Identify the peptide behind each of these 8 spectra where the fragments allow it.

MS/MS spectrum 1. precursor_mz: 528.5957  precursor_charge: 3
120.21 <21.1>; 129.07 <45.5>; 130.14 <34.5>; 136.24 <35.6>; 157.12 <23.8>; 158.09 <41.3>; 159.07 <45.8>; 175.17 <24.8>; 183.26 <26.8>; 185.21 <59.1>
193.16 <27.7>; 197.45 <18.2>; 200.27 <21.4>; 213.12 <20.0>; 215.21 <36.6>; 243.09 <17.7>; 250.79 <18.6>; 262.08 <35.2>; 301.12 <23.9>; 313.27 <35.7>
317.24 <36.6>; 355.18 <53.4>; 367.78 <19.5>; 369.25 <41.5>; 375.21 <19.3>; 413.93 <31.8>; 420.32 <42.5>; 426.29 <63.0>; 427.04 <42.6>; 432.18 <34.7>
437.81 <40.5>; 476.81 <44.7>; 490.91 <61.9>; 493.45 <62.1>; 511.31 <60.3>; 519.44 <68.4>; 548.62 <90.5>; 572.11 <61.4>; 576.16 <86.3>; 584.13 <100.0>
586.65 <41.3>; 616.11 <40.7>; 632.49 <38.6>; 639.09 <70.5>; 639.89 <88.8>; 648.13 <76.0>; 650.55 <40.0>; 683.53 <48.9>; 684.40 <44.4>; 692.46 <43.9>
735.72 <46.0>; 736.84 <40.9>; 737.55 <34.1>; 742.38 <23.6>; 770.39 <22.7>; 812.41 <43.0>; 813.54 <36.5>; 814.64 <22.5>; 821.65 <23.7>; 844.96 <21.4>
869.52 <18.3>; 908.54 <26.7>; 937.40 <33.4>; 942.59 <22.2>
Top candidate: none found

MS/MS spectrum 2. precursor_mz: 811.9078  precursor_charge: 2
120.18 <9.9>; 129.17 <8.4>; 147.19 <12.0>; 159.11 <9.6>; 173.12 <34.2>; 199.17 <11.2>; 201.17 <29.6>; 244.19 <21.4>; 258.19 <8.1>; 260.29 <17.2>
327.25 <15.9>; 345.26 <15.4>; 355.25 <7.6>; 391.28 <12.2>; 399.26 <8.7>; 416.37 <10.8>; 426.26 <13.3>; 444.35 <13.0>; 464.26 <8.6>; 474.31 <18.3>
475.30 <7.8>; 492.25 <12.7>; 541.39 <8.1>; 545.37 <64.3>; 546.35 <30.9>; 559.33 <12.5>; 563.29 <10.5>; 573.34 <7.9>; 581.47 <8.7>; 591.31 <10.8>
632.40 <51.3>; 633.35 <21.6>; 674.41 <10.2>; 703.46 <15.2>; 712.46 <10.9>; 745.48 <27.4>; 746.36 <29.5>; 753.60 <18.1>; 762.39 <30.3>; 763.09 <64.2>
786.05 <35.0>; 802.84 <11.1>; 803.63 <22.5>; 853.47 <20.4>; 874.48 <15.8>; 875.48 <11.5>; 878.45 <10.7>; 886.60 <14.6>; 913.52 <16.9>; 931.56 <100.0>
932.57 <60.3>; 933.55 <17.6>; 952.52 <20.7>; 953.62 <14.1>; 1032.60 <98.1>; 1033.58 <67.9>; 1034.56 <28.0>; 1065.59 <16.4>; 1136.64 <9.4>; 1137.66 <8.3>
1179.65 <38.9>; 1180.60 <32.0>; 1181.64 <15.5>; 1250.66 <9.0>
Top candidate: AEREHGRLEGC[+125.0477]LK (60%)
Peak annotations:
- 129.17: y(1)-H2O
- 147.19: y(1)
- 173.12: a(2)
- 201.17: b(2)
- 260.29: y(2)
- 545.37: y(4)
- 546.35: y(4) isotope
- 674.41: y(5)
- 802.84: precursor-H2O(2+)
- 931.56: b(8)-H2O
- 932.57: b(8)-H2O isotope

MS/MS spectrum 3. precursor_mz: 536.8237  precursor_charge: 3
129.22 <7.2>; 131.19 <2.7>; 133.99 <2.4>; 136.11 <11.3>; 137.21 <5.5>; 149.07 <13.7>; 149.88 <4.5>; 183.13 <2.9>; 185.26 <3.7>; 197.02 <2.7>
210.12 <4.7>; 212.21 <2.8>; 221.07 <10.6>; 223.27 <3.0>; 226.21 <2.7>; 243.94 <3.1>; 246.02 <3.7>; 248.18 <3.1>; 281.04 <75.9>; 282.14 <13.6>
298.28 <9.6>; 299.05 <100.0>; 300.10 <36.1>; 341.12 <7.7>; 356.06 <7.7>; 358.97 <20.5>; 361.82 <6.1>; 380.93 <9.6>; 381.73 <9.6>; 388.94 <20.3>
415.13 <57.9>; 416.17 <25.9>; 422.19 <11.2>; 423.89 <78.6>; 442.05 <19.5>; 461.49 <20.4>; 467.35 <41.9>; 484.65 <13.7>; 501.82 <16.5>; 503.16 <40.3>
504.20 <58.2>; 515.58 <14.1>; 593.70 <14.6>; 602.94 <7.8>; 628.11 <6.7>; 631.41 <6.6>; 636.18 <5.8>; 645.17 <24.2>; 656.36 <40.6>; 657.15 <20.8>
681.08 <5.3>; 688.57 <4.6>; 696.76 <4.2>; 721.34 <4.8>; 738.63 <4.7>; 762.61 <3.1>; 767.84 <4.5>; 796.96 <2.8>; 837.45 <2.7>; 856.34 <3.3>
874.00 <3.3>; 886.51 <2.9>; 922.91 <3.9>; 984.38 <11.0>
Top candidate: not identified

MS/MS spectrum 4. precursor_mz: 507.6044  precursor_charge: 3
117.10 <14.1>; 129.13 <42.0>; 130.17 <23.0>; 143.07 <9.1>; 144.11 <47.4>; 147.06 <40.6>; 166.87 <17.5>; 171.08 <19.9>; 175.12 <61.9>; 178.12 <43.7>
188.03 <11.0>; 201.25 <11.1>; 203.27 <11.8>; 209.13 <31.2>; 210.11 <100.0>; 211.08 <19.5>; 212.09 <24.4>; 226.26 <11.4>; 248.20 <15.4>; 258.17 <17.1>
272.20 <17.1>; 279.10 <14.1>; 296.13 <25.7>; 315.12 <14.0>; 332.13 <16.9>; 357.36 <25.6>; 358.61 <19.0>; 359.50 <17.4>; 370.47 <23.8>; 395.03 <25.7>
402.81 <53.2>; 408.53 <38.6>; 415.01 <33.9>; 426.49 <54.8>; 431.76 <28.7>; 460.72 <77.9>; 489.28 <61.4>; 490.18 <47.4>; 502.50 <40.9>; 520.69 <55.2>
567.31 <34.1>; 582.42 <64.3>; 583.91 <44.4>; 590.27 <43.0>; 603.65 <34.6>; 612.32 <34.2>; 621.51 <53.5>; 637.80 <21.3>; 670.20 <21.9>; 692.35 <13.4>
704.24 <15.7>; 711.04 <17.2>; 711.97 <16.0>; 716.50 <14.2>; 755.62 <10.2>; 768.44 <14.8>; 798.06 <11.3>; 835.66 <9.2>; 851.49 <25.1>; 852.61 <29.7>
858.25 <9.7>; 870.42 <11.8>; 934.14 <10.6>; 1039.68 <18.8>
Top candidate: none found

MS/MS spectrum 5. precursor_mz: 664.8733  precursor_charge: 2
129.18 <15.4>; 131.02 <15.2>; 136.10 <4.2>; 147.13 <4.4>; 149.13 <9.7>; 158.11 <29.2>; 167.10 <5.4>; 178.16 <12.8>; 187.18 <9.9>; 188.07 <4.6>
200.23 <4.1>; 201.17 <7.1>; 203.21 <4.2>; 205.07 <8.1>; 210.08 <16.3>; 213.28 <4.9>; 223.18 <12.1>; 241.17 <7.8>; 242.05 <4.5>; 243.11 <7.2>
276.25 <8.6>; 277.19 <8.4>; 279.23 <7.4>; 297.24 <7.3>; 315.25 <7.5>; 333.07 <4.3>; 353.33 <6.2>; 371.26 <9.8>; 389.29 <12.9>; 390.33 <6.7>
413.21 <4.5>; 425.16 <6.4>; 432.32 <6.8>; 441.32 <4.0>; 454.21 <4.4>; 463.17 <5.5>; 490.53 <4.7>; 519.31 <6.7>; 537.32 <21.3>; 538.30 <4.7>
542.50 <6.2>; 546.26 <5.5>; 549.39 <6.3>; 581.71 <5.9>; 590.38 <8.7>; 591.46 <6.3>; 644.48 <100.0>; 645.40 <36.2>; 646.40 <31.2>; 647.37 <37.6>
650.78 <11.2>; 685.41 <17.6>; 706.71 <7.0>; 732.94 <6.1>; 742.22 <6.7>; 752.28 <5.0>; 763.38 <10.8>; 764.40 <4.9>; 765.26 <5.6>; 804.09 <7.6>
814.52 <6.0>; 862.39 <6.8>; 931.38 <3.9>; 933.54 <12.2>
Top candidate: unknown

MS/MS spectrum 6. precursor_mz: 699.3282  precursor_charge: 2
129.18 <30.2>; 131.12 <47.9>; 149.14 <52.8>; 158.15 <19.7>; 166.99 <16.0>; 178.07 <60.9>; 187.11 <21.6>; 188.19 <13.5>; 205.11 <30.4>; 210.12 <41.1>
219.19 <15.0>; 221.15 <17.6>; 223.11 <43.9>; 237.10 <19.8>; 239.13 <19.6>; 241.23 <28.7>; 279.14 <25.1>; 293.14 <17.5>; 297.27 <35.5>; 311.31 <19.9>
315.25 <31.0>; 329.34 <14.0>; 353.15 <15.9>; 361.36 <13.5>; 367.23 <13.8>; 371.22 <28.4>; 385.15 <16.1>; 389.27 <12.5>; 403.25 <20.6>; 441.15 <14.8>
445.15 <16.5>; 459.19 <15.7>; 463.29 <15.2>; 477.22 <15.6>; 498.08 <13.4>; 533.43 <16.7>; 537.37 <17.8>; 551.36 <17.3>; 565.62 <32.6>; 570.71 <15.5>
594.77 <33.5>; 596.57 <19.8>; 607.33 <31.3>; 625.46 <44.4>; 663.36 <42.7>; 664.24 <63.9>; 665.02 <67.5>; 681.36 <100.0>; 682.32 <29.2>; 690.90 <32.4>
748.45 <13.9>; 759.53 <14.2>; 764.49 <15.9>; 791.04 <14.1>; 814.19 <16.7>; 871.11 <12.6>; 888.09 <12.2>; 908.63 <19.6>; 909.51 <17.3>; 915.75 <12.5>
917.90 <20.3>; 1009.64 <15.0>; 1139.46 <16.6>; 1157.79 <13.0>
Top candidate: not identified

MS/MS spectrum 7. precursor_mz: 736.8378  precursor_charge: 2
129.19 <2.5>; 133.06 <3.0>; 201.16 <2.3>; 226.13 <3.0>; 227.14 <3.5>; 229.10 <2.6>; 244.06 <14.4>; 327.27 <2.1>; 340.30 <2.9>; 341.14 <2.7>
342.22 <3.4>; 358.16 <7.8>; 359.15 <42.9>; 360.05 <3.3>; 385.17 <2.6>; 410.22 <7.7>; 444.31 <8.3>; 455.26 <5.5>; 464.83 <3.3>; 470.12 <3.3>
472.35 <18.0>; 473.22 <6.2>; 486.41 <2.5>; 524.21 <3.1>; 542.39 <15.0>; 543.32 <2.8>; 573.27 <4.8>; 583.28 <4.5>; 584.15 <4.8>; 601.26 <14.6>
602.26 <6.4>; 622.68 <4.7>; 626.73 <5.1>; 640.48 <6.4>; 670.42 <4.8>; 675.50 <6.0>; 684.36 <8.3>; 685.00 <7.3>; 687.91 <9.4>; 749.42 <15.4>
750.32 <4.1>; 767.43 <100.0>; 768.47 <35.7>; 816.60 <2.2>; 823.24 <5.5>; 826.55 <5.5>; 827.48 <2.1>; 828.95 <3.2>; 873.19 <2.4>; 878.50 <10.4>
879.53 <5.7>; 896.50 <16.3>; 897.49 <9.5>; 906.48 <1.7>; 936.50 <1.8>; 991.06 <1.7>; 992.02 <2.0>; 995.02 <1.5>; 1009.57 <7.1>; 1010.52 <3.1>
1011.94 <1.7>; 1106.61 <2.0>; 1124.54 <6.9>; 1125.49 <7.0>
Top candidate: no reliable match

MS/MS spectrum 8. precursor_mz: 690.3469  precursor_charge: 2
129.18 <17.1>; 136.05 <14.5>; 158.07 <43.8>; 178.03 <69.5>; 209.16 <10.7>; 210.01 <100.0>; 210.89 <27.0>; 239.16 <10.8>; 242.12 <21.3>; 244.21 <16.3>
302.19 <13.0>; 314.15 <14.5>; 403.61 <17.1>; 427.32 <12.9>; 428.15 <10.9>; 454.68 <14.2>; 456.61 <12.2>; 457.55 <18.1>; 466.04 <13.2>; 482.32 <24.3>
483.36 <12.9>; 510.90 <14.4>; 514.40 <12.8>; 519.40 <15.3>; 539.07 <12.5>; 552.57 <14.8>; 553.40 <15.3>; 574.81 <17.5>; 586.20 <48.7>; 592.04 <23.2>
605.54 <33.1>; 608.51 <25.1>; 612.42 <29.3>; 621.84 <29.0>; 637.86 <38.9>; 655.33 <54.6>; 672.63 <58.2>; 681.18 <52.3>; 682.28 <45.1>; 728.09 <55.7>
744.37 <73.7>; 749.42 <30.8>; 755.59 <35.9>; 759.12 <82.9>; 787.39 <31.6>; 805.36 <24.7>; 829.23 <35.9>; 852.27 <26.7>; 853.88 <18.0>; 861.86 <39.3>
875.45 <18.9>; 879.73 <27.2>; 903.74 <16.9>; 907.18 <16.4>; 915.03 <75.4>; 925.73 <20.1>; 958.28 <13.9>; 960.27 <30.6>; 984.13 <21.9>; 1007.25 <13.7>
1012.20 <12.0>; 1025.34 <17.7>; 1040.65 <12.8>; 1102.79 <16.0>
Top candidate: unknown

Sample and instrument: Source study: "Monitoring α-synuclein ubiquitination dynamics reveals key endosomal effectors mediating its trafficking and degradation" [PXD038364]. The sample was prepared from Homo sapiens. Protease used: trypsin. Low-resolution MS/MS; allow 0.5 m/z on fragment masses.